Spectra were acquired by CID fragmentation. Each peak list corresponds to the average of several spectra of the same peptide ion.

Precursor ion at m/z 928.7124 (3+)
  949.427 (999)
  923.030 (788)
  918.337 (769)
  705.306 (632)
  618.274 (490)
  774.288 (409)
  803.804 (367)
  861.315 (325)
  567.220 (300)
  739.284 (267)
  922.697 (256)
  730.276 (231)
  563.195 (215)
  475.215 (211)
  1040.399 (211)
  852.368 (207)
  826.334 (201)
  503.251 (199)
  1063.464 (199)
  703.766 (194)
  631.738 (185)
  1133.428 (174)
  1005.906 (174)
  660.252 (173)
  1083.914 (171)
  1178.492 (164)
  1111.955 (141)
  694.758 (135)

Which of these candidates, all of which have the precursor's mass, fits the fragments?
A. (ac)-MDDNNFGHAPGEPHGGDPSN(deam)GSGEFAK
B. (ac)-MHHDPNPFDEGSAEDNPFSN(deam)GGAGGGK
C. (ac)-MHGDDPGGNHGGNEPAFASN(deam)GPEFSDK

Option B. How many b and y ions match? 0 for A, 23 for B and 0 for C.

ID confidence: 0.99
Assigned peaks:
y11 949.427
precursor-NH3+++ 923.030
b16++ 918.337
y9 705.306
y8 618.274
b6 774.288
b14++ 803.804
b15++ 861.315
b9++ 567.220
b13++ 739.284
precursor-H2O+++ 922.697
b13-H2O++ 730.276
b4 563.195
y11++ 475.215
b18++ 1040.399
y10 852.368
y18++ 826.334
y7 503.251
y12 1063.464
b12++ 703.766
b10++ 631.738
b9 1133.428
y21++ 1005.906
b5 660.252
b19++ 1083.914
y13 1178.492
b12-H2O++ 694.758